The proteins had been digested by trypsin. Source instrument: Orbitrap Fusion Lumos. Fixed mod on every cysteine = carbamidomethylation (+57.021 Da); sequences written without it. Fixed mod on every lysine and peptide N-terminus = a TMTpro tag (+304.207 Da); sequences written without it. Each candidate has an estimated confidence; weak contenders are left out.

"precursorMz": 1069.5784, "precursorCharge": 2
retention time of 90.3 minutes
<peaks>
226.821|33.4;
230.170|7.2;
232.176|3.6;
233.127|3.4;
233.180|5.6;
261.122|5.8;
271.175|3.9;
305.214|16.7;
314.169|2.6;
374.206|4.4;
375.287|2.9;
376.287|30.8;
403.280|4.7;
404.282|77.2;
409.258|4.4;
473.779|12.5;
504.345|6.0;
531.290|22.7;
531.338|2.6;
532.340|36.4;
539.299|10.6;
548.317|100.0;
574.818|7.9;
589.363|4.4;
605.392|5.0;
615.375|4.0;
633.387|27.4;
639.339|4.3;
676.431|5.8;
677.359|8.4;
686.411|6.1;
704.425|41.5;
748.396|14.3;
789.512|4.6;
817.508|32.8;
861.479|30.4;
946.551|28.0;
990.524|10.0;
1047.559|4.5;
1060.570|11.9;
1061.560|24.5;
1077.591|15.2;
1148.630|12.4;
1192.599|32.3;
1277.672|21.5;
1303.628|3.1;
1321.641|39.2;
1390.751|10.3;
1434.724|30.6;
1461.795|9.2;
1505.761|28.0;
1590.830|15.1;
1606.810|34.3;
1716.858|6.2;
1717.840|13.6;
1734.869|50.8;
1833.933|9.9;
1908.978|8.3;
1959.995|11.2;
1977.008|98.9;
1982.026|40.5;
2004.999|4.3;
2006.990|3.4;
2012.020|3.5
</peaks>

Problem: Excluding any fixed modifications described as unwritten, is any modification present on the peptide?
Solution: None to report.

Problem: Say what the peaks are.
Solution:
ion	m/z
y4	548.317
y5	677.359
y6	748.396
y7	861.479
y8	990.524
y9	1061.560
y10	1192.599
y11	1321.641
y12	1434.724
y13	1505.761
y14	1606.810
y15	1734.869
b1	404.282
b2	532.340
b3	633.387
b4	704.425
b5	817.508
b6	946.551
b7	1077.591
b8	1148.630
b9	1277.672
b10	1390.751
b11	1461.795
b12	1590.830
y2-NH3	271.175
y11-H2O	1303.628
y15-H2O	1716.858
y15-NH3	1717.840
b3-H2O	615.375
b4-H2O	686.411
b14-NH3	1833.933
a1	376.287
a2	504.345
a3	605.392
a4	676.431
a5	789.512
parent-H2O^2+	1060.570
internal PY-CO	233.127
internal PY	261.122
internal AIE	314.169
internal PYI	374.206
tag ion	305.214

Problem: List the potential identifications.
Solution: VQTAIEMAEIAEPYIR, probability 0.99